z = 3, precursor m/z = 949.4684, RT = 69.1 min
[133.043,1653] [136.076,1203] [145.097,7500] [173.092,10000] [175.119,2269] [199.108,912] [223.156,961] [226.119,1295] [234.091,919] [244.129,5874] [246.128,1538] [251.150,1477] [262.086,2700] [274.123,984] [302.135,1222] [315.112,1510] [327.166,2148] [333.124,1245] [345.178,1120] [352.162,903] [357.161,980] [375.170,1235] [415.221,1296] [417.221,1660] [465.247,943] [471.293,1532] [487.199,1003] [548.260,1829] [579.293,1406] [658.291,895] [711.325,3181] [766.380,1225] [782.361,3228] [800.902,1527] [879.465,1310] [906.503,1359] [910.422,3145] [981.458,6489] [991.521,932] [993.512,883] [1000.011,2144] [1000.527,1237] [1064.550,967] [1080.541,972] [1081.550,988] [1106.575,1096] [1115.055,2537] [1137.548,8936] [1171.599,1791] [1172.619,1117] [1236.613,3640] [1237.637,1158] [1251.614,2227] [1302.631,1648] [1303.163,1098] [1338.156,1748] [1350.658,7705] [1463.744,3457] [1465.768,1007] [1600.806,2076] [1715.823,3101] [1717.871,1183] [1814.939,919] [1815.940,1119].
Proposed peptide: TAATC[+57.0215]LTEALVDHLNVGVAQAYMNQR
Probability correct: 99%
Could also be: none
Backbone bonds with an ion: 19 of 25
Protein's organism: Homo sapiens
Ion assignments:
| m/z | ion |
|---|---|
| 133.043 | imm. C(cam) |
| 136.076 | imm. Y |
| 145.097 | a2 |
| 173.092 | b2 |
| 175.119 | y1 |
| 223.156 | HL-CO internal |
| 226.119 | b3-H2O |
| 234.091 | TC[+57.0215]-CO internal |
| 244.129 | b3 |
| 246.128 | C[+57.0215]L-CO internal |
| 251.150 | HL internal |
| 262.086 | TC[+57.0215] internal |
| 274.123 | C[+57.0215]L internal |
| 302.135 | TEA internal |
| 315.112 | ATC[+57.0215]-H2O internal |
| 327.166 | b4-H2O |
| 333.124 | ATC[+57.0215] internal |
| 345.178 | b4 |
| 352.162 | VDH internal |
| 357.161 | TC[+57.0215]L-H2O internal |
| 375.170 | TC[+57.0215]L internal |
| 415.221 | LTEA internal |
| 417.221 | y3 |
| 465.247 | LVDH internal |
| 487.199 | b5-H2O |
| 548.260 | y4 |
| 711.325 | y5 |
| 782.361 | y6 |
| 800.902 | y14++ |
| 910.422 | y7 |
| 981.458 | y8 |
| 1000.011 | y18++ |
| 1115.055 | y20++ |
| 1137.548 | y10 |
| 1171.599 | y21++ |
| 1236.613 | y11 |
| 1251.614 | y22++ |
| 1350.658 | y12 |
| 1463.744 | y13 |
| 1600.806 | y14 |
| 1715.823 | y15 |

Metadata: The sample is from Homo sapiens. Experimental condition: clinical group: histologically normal; time: adult; material: monocytes; extract: basic reversed-phase peptide fractionation; method: basic reversed-phase fractionation, LTQ Orbitrap Elite; fraction: 02. Frag. method: HCD.